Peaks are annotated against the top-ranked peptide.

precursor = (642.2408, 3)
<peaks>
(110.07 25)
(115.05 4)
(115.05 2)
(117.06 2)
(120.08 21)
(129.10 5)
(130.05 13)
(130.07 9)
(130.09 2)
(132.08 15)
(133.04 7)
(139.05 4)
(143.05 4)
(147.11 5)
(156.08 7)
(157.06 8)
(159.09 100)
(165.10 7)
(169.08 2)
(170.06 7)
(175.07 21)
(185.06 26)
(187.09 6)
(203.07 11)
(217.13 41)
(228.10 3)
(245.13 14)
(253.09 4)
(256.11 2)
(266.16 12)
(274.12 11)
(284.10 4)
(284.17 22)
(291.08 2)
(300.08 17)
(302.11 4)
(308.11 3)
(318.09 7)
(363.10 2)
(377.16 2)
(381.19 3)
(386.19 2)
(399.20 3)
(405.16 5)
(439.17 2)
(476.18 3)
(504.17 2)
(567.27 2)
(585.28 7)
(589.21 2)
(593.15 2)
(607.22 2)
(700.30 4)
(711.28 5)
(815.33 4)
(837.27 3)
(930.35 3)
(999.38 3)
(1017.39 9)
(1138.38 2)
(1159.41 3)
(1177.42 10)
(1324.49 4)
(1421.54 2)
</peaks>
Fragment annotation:
ion	m/z
y1 +K	147.11
y2 +H	284.17
y3 +N(deam)	399.20
y4 +W	585.28
y5 +D	700.30
y6 +D	815.33
y7 +D	930.35
y8 +S	1017.39
y9 +C(cam)	1177.42
y9 2+	589.21
y10 +F	1324.49
y11 +P	1421.54
y11 2+	711.28
b2 +DS	203.07
b3 +D	318.09
b4 +W	504.17
y1-H2O	129.10
y1-NH3	130.09
y2-H2O	266.16
y3-H2O	381.19
y4-H2O	567.27
y8-H2O	999.38
y9-H2O	1159.41
b2-H2O	185.06
b3-H2O	300.08
a2	175.07
a4	476.18
int(PF-CO)	217.13
int(PF)	245.13
int(N(deam)H)	253.09
int(DW-CO)	274.12
int(DW)	302.11
int(FC(cam))	308.11
int(C(cam)SD)	363.10
int(PFC(cam))	405.16
int(WN(deam)H)	439.17
int(PFC(cam)SD)	607.22
H immonium	110.07
F immonium	120.08
C(cam) immonium	133.04
W immonium	159.09
Candidate sequences:
1. DSDWPFC(cam)SDDDWN(deam)HK, 0.99
PTMs: carbamidomethylation on C7 and deamidation on N13
Share of listed intensity explained: 80%
Cleavages seen: 13 of 14
Source protein: Fibrinogen alpha chain (Fga, E9PV24)
Protein's organism: Mus musculus
Residues the ladder does not order: D1-S2

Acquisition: Taxon: Mus musculus. Cleavage enzyme: trypsin. Analysis was carried out on Q Exactive.